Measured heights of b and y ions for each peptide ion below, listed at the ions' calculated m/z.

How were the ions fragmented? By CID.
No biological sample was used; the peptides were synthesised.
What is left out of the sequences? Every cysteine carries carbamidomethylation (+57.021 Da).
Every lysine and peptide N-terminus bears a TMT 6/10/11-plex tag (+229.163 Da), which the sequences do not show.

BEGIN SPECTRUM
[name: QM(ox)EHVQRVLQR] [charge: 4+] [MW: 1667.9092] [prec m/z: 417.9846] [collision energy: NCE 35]
m/z;Relative;assignment
175.12;5;y1+
303.18;5;y2+
345.88;15;y8+++
358.23;15;b1+
386.19;10;b4++
400.25;25;y6++
449.78;100;y7++
498.94;10;b10+++
499.75;5;b6++
505.26;25;b2+
515.33;5;y4+
518.31;35;y8++
582.83;10;y9++
634.31;5;b3+
END SPECTRUM

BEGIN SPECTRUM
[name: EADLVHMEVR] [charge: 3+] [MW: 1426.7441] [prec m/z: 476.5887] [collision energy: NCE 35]
m/z;Relative;assignment
175.12;5;y1+
274.19;43;y2+
336.17;100;y5++
359.21;2;b1+
385.70;7;y6++
403.23;17;y3+
430.25;2;b2+
442.24;47;y7++
447.75;35;b6++
499.76;2;y8++
513.27;10;b7++
534.27;65;y4+
535.28;20;y9++
545.28;57;b3+
577.79;35;b8++
627.32;6;b9++
658.36;48;b4+
671.33;50;y5+
757.43;62;b5+
770.40;2;y6+
END SPECTRUM

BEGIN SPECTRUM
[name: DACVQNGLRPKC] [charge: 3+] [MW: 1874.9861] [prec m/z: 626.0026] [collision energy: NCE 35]
m/z;Relative;assignment
317.18;4;y3++
345.20;28;b1+
395.23;2;y4++
416.23;9;b2+
451.78;7;y5++
480.29;13;y6++
536.31;15;y2+
537.31;17;y7++
576.26;37;b3+
601.34;28;y8++
633.36;50;y3+
650.87;13;y9++
670.85;7;b10++
675.33;24;b4+
730.89;24;y10++
766.41;100;y11++
789.46;4;y4+
803.39;20;b5+
849.48;7;b11++
917.43;11;b6+
959.57;2;y6+
974.46;9;b7+
1073.61;4;y7+
1087.54;7;b8+
1243.64;2;b9+
END SPECTRUM

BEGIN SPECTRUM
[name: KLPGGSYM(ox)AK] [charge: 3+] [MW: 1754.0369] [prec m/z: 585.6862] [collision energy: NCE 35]
m/z;Relative;assignment
294.22;40;b1++
297.68;4;y3++
350.76;79;b2++
376.28;39;y1+
379.21;4;y4++
399.29;8;b3++
422.73;1;y5++
427.80;27;b4++
447.31;55;y2+
456.31;37;b5++
479.75;1;y7++
499.82;100;b6++
528.27;42;y8++
587.43;6;b1+
594.35;14;y3+
654.87;38;b8++
690.39;18;b9++
700.51;44;b2+
757.41;11;y4+
797.56;3;b3+
844.44;6;y5+
854.59;2;b4+
901.47;5;y6+
911.61;6;b5+
958.49;4;y7+
998.64;8;b6+
1055.54;27;y8+
1161.70;3;b7+
1168.62;3;y9+
END SPECTRUM

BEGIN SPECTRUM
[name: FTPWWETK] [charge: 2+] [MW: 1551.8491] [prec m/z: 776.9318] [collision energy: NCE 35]
m/z;Relative;assignment
376.28;12;y1+
377.24;27;b1+
477.32;29;y2+
478.29;38;b2+
538.29;2;y6++
588.82;5;y7++
606.37;19;y3+
761.42;10;b4+
792.45;22;y4+
947.50;11;b5+
978.52;10;y5+
1075.58;100;y6+
1076.54;27;b6+
1176.63;25;y7+
1177.59;7;b7+
END SPECTRUM

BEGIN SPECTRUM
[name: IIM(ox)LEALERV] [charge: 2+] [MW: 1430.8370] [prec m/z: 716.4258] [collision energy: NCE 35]
m/z;Relative;assignment
274.19;15;y2+
343.25;38;b1+
358.70;1;y6++
403.23;4;y3+
456.34;20;b2+
488.76;4;y8++
516.31;6;y4+
545.30;2;y9++
587.35;48;y5+
603.37;100;b3+
657.89;62;b9++
829.48;9;y7+
845.50;31;b5+
916.54;14;b6+
976.51;9;y8+
1029.62;11;b7+
1089.60;25;y9+
1158.66;16;b8+
END SPECTRUM

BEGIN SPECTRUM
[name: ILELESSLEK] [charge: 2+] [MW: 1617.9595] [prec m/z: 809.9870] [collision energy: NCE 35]
m/z;Relative;assignment
343.25;47;b1+
376.28;46;y1+
456.34;36;b2+
505.32;30;y2+
585.38;100;b3+
618.40;22;y3+
698.46;47;b4+
705.43;32;y4+
792.47;86;y5+
827.51;63;b5+
914.54;25;b6+
921.51;58;y6+
1001.57;16;b7+
1034.59;77;y7+
1114.66;9;b8+
1163.64;48;y8+
1243.70;44;b9+
1276.72;87;y9+
END SPECTRUM

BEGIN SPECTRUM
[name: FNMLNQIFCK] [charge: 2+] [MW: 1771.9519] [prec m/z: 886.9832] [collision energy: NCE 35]
m/z;Relative;assignment
376.28;19;y1+
377.24;25;b1+
491.28;37;b2+
536.31;45;y2+
622.32;49;b3+
683.37;100;y3+
735.41;52;b4+
796.46;41;y4+
849.45;42;b5+
924.52;30;y5+
977.51;59;b6+
1038.56;64;y6+
1090.59;54;b7+
1151.64;40;y7+
1237.66;24;b8+
1282.68;22;y8+
1396.73;29;y9+
1397.69;26;b9+
END SPECTRUM

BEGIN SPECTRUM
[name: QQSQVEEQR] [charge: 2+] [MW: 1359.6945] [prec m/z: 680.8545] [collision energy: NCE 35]
m/z;Relative;assignment
303.18;70;y2+
330.67;8;y5++
358.23;18;b1+
394.70;2;y6++
432.22;34;y3+
438.21;1;y7++
486.29;31;b2+
502.24;5;y8++
561.26;17;y4+
573.32;13;b3+
660.33;16;y5+
701.38;35;b4+
800.45;38;b5+
875.42;15;y7+
929.49;82;b6+
1003.48;34;y8+
1058.53;100;b7+
1186.59;27;b8+
END SPECTRUM

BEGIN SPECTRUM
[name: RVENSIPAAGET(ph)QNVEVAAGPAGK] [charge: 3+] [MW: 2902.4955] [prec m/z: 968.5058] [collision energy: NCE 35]
m/z;Relative;assignment
301.20;2;y4++
329.71;2;y5++
364.72;1;b4++
376.28;12;y1+
386.27;6;b1+
400.75;1;y7++
408.23;2;b5++
433.30;13;y2+
450.28;3;y8++
464.77;4;b6++
485.34;2;b2+
504.33;5;y3+
513.30;3;b7++
514.80;2;y9++
548.82;4;b8++
584.34;7;b9++
601.39;73;y4+
612.85;2;b10++
614.38;6;b3+
621.36;1;y11++
658.41;100;y5+
677.37;8;b11++
685.39;3;y12++
728.43;7;b4+
729.45;64;y6+
767.88;1;b12++
775.89;9;y13++
800.48;71;y7+
815.46;9;b5+
831.91;13;b13++
840.41;21;y14++
868.92;3;y15++
888.93;31;b14++
899.55;36;y8+
904.44;11;y16++
928.54;89;b6+
938.46;34;b15++
939.96;39;y17++
988.49;28;y18++
1002.98;62;b16++
1025.59;2;b7+
1028.59;35;y9+
1045.03;7;y19++
1052.52;54;b17++
1088.04;59;b18++
1096.63;10;b8+
1123.55;69;b19++
1127.66;12;y10+
1145.57;3;y21++
1152.07;65;b20++
1167.67;12;b9+
1200.59;2;b21++
1210.09;2;y22++
1224.69;4;b10+
1236.11;4;b22++
1241.71;8;y11+
1259.62;2;y23++
1264.62;4;b23++
1353.73;6;b11+
1369.76;6;y12+
1534.75;1;b12+
1550.78;1;y13+
1736.84;1;y15+
END SPECTRUM

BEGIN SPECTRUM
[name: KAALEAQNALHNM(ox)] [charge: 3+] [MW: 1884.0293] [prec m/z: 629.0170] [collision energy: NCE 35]
m/z;Relative;assignment
280.10;7;y2+
294.22;1;b1++
329.74;3;b2++
365.25;7;b3++
417.16;10;y3+
421.80;6;b4++
486.32;15;b5++
521.84;9;b6++
530.24;6;y4+
585.87;18;b7++
587.43;6;b1+
601.28;3;y5+
614.29;6;y11++
642.89;31;b8++
678.41;100;b9++
715.32;3;y6+
734.95;82;b10++
803.48;19;b11++
842.59;1;b4+
843.38;1;y7+
860.50;3;b12++
914.41;3;y8+
971.63;1;b5+
1042.67;1;b6+
1043.46;1;y9+
1468.89;1;b10+
END SPECTRUM